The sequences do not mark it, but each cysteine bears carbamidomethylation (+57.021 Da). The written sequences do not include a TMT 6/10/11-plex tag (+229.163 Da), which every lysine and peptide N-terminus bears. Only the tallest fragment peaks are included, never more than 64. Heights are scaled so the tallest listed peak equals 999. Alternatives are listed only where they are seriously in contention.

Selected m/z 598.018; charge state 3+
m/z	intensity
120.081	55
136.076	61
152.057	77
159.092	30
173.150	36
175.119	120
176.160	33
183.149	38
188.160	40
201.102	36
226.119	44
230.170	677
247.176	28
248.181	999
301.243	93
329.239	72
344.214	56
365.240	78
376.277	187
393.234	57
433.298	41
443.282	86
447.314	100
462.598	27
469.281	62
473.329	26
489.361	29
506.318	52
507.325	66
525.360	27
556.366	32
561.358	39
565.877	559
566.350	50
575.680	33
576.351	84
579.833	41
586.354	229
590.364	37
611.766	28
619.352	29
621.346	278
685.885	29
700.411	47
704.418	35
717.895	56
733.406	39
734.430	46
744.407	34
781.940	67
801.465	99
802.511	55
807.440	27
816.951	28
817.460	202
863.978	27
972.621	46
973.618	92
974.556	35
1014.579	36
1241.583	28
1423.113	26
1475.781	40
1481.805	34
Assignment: YIDITRPQEAK
Confidence: 0.99
PTMs: only the fixed ones; Molecular formula: C75[13C]8H136N18[15N]2O23; Theoretical neutral mass: 1791.0296 Da; Source protein: Reticulon-1 (Rtn1, Q64548); Residues: 194-204
Matched peaks: 136.076 (Imm-Y) | 230.170 (cleaved tag) | 365.240 (a1) | 376.277 (y1) | 393.234 (b1) | 447.314 (y2) | 506.318 (b2) | 576.351 (y3) | 586.354 (y8^2) | 621.346 (b3) | 700.411 (y10^2) | 704.418 (y4) | 734.430 (b4) | 801.465 (y5) | 817.460 (b5-H2O) | 974.556 (b6-NH3)

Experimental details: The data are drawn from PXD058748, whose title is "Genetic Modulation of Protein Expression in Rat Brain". Sample: Rattus norvegicus. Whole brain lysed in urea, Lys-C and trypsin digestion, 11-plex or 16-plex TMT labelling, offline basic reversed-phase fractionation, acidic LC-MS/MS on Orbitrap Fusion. Conditions of this sample: material: whole brain. The proteins were cleaved with trypsin. For these measurements the instrument was Orbitrap Fusion and fragmentation was done by HCD.